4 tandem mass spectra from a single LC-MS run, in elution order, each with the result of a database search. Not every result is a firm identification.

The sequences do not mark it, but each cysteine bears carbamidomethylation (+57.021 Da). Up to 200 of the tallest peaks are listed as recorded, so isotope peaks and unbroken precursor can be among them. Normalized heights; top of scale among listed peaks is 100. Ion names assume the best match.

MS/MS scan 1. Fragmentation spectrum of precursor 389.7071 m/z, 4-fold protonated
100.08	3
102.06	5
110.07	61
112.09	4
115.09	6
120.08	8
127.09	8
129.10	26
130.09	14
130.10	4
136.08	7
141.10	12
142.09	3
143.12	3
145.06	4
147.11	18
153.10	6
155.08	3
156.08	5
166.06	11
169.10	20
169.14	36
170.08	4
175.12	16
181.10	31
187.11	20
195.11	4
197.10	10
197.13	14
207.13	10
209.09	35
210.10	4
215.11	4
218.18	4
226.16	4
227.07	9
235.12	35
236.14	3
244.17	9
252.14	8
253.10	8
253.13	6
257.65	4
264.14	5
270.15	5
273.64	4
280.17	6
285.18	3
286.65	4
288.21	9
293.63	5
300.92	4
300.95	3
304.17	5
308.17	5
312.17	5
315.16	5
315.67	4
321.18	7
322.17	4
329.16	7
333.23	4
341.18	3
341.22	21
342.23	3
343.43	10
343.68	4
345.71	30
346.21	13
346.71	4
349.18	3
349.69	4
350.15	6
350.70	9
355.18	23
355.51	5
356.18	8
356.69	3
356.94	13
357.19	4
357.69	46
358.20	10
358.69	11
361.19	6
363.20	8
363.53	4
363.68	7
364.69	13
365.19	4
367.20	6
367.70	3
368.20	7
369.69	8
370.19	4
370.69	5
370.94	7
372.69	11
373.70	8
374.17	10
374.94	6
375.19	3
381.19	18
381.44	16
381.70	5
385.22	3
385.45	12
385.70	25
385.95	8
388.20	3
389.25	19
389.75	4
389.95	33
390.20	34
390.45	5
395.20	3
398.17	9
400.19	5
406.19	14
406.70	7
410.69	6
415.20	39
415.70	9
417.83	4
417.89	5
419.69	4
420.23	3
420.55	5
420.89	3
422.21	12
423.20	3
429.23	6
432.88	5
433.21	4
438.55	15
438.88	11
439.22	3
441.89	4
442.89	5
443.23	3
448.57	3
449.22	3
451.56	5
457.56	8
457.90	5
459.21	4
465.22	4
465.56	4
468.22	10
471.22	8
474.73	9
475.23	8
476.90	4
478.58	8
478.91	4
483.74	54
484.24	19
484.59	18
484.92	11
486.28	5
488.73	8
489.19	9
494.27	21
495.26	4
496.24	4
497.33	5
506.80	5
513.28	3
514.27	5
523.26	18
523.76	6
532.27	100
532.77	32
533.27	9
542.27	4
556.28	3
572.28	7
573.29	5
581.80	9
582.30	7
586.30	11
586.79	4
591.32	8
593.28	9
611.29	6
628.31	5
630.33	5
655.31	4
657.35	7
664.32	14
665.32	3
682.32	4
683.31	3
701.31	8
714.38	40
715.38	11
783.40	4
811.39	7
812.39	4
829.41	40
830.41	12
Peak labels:
y1 +K 147.11
y2 +P 244.17
y3 +P 341.22
y4 +R 497.33
y5 +C 657.35
y6 +G 714.38
y6^2 357.69
y11^3 420.23
b2 +D[Dehydrated]V 197.10
b4 +TP 395.20
b5 +V 494.27
b6 +P 591.32
b7^2 +H 364.69
y1-H2O 129.10
y1-NH3 130.09
y2-H2O 226.16
y6-NH3^2 349.18
y7-NH3 811.39
y8-NH3^2 474.73
y9-NH3^2 523.26
a2 169.10
a3 270.15
prec-NH3^4 385.45
int. GCR 374.17
int. GCRP 471.22
immonium H 110.07
immonium R-NH3 112.09
y3 iso1 342.23
y6^2 iso1 358.20
b7^2 iso1 365.19
y9-NH3^2 iso1 523.76
y6 iso1 715.38
y7-NH3 iso1 812.39
Putative peptide: D[Dehydrated]VTPVPHNGCRPPK, 65% / DVT[Dehydrated]PVPHNGCRPPK, 25%
The peaks do not settle the modification site.
Measured neutral mass: 1554.799 Da

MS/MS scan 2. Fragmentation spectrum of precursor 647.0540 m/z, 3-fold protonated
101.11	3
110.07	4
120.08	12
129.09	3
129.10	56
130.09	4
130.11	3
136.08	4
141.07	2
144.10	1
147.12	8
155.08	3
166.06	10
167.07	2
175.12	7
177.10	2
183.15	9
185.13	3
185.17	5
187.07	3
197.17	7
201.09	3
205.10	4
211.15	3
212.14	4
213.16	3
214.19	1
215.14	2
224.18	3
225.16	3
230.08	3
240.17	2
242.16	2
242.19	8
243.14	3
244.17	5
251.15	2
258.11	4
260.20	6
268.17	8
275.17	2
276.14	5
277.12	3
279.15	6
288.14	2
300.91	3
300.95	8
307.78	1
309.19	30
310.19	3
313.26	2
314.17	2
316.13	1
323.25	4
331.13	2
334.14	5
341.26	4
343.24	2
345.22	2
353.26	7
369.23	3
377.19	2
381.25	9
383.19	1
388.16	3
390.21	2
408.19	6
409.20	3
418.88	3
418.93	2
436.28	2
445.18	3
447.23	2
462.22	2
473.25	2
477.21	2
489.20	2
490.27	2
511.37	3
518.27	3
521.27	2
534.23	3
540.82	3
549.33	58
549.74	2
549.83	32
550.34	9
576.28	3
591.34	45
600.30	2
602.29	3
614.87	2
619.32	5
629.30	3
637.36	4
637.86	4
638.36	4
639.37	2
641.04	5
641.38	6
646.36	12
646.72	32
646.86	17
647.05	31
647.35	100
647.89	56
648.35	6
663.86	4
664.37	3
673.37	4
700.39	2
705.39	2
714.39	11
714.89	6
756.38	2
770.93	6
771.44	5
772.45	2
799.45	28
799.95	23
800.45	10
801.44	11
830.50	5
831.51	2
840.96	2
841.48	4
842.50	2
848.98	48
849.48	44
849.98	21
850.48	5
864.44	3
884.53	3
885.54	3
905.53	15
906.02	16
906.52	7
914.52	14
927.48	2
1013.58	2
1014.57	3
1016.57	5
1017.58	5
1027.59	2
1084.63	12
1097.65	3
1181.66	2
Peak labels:
y1 +R 175.12
y7^2 436.28
y9 +PE 1097.65
y9^2 549.33
y11^2 +ND 663.86
y12^2 +T 714.39
y13^2 +L 770.93
y14^2 +G 799.45
y15^2 +V 848.98
y16^2 +I 905.53
b2 +KI 242.19
b3 +V 341.26
b5 +GL 511.37
b8 +TND 841.48
y9-NH3^2 540.82
y12-H2O^2 705.39
b2-H2O 224.18
b2-NH3 225.16
b3-H2O 323.25
b4-NH3 381.25
a1 101.11
a2 214.19
a3 313.26
prec-NH3^3 641.04
prec^3 646.72
int. TND 331.13
y9^2 iso1 549.83
y9^2 iso2 550.34
prec-NH3^3 iso1 641.38
prec^3 iso1 647.05
y11^2 iso1 664.37
y12^2 iso1 714.89
y14^2 iso1 799.95
y14^2 iso2 800.45
y15^2 iso1 849.48
y15^2 iso2 849.98
y15^2 iso3 850.48
y16^2 iso1 906.02
y16^2 iso2 906.52
Putative peptide: KIVGLTNDPELLNSIRR with an M+1 precursor, 99%
Mods: none
Theoretical neutral mass: 1937.1058 Da
Protein match: Putative pyruvate, phosphate dikinase regulatory protein (RAK27_04905, A0AAW9K6T9)
Measured neutral mass: 1938.140 Da (M+1 peak)

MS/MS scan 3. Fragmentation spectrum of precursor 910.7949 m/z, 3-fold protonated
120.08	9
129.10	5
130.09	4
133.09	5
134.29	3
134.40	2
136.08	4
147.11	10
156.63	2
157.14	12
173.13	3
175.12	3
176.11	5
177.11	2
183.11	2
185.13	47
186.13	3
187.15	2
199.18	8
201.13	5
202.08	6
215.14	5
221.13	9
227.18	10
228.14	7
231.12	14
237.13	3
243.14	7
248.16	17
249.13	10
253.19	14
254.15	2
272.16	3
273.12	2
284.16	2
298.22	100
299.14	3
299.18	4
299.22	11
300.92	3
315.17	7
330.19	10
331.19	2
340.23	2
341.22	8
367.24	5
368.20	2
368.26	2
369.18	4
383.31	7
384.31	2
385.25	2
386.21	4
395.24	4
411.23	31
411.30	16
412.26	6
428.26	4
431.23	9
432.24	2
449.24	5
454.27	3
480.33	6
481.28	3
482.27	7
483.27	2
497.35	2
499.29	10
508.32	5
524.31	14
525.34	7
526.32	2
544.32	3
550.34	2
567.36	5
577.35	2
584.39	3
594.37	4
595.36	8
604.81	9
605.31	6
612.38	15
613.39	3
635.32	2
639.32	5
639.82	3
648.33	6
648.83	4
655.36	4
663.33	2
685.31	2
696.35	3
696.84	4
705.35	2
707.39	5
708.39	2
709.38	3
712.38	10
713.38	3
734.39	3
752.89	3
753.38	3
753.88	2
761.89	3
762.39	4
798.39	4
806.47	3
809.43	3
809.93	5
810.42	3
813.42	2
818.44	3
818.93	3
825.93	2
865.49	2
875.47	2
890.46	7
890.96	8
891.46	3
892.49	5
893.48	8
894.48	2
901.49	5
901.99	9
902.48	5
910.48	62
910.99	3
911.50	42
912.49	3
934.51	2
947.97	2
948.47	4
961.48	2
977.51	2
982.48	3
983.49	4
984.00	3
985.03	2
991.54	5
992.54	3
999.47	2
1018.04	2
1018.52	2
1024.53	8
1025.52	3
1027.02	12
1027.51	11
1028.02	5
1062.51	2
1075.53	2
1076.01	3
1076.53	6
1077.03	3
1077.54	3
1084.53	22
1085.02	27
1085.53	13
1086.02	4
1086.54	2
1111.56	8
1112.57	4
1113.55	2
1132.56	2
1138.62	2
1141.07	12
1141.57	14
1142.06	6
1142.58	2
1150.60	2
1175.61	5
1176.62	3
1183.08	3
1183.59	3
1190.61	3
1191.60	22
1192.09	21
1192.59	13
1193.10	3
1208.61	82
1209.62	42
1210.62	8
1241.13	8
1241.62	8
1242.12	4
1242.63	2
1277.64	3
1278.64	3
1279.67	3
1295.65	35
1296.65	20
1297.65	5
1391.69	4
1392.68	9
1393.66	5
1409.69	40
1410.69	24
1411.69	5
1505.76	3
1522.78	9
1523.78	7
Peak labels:
y1 +R 175.12
y6 707.39
y7 +V 806.47
y9 +GQ 991.54
y10 +F 1138.62
y14^2 825.93
y15^2 +E 890.46
y16^2 +D 947.97
y17^2 +A 983.49
y18^2 +S 1027.02
y19^2 +D 1084.53
y20^2 +I 1141.07
y21^2 +T 1191.60
y22^2 +V 1241.13
b2 +FT 249.13
b4 +VT 449.24
y19-H2O^2 1075.53
y19-NH3^2 1076.01
y20-NH3^2 1132.56
y21-NH3^2 1183.08
b2-H2O 231.12
b3-H2O 330.19
b4-H2O 431.23
b5-H2O 544.32
a2 221.13
immonium F 120.08
b3-H2O iso1 331.19
b4-H2O iso1 432.24
y15^2 iso1 890.96
y15^2 iso2 891.46
y16^2 iso1 948.47
y17^2 iso1 984.00
y9 iso1 992.54
y18^2 iso1 1027.51
y18^2 iso2 1028.02
y19^2 iso1 1085.02
y19^2 iso2 1085.53
y19^2 iso3 1086.02
y20^2 iso1 1141.57
y21-NH3^2 iso1 1183.59
y21^2 iso1 1192.09
y21^2 iso2 1192.59
y22^2 iso1 1241.62
y22^2 iso2 1242.12
y22^2 iso3 1242.63
Putative peptide: FTVTIDSADERNQNFGQVSNAFIR with an M+1 precursor, 90%
Mods: none
Theoretical neutral mass: 2728.3205 Da
Protein match: TerD family protein (RAK27_13140, A0AAW9K838)
Measured neutral mass: 2729.363 Da (M+1 peak)

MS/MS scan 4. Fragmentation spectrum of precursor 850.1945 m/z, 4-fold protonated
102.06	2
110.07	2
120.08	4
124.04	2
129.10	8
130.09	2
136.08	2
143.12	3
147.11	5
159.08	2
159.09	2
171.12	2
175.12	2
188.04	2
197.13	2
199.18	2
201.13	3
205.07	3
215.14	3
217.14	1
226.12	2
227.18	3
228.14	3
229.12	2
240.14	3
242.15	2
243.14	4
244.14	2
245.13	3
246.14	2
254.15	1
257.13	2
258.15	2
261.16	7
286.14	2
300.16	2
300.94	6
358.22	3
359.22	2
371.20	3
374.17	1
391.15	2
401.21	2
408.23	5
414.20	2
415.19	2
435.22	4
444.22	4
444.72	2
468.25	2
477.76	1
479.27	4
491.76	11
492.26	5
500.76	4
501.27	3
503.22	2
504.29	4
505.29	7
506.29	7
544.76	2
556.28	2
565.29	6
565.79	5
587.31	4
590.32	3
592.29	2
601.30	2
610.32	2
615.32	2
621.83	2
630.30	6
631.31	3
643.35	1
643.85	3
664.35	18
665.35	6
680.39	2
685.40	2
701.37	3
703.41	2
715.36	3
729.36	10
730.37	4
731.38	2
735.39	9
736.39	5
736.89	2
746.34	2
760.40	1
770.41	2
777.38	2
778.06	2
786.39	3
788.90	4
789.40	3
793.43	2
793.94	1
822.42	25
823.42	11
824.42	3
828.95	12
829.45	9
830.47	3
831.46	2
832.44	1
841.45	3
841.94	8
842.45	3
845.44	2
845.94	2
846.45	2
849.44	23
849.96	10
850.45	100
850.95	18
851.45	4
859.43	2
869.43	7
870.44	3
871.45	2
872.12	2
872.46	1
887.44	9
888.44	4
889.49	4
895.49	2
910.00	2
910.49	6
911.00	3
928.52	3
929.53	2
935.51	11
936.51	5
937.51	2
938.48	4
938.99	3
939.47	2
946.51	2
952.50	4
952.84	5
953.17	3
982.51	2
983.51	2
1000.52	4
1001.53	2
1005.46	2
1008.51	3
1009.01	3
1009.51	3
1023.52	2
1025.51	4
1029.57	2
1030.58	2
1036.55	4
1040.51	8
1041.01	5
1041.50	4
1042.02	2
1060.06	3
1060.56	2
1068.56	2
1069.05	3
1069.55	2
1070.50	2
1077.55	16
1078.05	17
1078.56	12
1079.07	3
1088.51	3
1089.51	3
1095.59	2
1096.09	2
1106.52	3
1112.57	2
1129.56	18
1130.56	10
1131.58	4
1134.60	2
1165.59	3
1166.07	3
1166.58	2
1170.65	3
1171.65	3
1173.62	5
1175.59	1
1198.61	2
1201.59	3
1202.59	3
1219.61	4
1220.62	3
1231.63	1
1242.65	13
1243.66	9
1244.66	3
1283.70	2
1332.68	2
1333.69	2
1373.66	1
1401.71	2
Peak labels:
y1 +K 147.11
y2 +N 261.16
y3 +F 408.23
y4 +A 479.27
y4^2 240.14
y6 +GQ 664.35
y7 +A 735.39
y8 +S 822.42
y9 +L 935.51
y9^2 468.25
y20^2 1077.55
y22^2 +EI 1198.61
b5 630.30
b6 +V 729.36
b7 +G 786.39
b8 +T 887.44
b8^2 444.22
b9 +I 1000.52
b9^2 500.76
b10 +E 1129.56
b10^2 565.29
b11 +I 1242.65
b11^2 621.83
y1-H2O 129.10
y1-NH3 130.09
y2-NH3 244.14
b8-H2O 869.43
b8-H2O^2 435.22
b9-H2O 982.51
b9-H2O^2 491.76
b10-H2O^2 556.28
b21-NH3^2 1166.07
a6 701.37
prec-NH3^4 845.44
int. GT 159.08
int. TL-H2O 197.13
int. LL-CO 199.18
int. LS 201.13
int. TL 215.14
int. PF-CO 217.14
int. LL 227.18
int. IE 243.14
int. PF 245.13
int. AGQ 257.13
int. EK 258.15
int. IPF 358.22
int. PFE 374.17
int. GTIE 401.21
int. PFEE 503.22
int. PFEEKD 746.34
immonium E 102.06
immonium H 110.07
immonium F 120.08
immonium Y 136.08
b8^2 iso1 444.72
b9-H2O^2 iso1 492.26
b10^2 iso1 565.79
y6 iso1 665.35
b6 iso1 730.37
b6 iso2 731.38
y7 iso1 736.39
y8 iso1 823.42
y8 iso2 824.42
b8-H2O iso1 870.44
b8 iso1 888.44
y9 iso1 936.51
y9 iso2 937.51
b9-H2O iso1 983.51
b9 iso1 1001.53
y20^2 iso1 1078.05
y20^2 iso2 1078.56
y20^2 iso3 1079.07
b10 iso1 1130.56
b21-NH3^2 iso1 1166.58
b11 iso1 1243.66
b11 iso2 1244.66
Putative peptide: HYDTLVGTIEIPFEEKDGTTTLLSAGQAFNK with an M+2 precursor, 99%
Mods: none
Theoretical neutral mass: 3394.6933 Da
Protein match: M3 family oligoendopeptidase (RAK27_06750, A0AAW9JS55)
Measured neutral mass: 3396.749 Da (M+2 peak)

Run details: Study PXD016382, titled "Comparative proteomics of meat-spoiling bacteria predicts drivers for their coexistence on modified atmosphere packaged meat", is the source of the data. The sample: material: bacterial cells; medium: meat simulation medium; time: exponential growth phase. enzyme=trypsin. The spectra come from Q Exactive HF-X, and fragmentation was by HCD.